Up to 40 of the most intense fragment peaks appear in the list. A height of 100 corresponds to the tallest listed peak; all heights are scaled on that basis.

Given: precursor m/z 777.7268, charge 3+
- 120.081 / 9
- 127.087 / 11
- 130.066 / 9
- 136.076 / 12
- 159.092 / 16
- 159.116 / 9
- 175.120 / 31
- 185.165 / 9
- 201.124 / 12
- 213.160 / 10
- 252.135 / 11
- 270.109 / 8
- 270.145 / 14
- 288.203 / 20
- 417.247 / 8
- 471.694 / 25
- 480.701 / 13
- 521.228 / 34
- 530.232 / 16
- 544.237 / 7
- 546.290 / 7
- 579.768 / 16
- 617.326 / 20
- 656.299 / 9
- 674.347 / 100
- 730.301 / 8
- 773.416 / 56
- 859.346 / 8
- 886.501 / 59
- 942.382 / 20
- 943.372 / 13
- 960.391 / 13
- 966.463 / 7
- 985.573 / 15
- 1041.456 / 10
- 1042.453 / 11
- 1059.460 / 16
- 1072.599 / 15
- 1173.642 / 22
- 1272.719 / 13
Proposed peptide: [Carbamyl]-KDQEGEETVVTSVLVGAEELR, leaning, 80%; K[Carbamyl]DQEGEETVVTSVLVGAEELR, doubtful, 5%
These differ only in where the modification sits.
From protein: Kinesin motor domain-containing protein (PTSG_00960, F2TXZ8) | Protein positions: 709-729 | Precursor neutral mass: 2330.159 Da
Ion assignments under the best match: 175.120: y1, 185.165: int. VL-CO, 201.124: int. TV, 213.160: int. VL, 270.109: b2-NH3, 288.203: y2, 417.247: y3, 471.694: b8-H2O^2+, 480.701: b8^2+, 521.228: b9-H2O^2+, 530.232: b9^2+, 544.237: b4, 546.290: y4, 579.768: b10^2+, 617.326: y5, 674.347: y6, 730.301: b6, 773.416: y7, 859.346: b7, 886.501: y8, 942.382: b8-H2O, 943.372: b8-NH3, 960.391: b8, 985.573: y9, 1041.456: b9-H2O, 1042.453: b9-H2O isotope, 1059.460: b9, 1072.599: y10, 1173.642: y11, 1272.719: y12

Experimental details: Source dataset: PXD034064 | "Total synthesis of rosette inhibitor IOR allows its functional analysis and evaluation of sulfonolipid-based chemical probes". Proteins were digested with trypsin.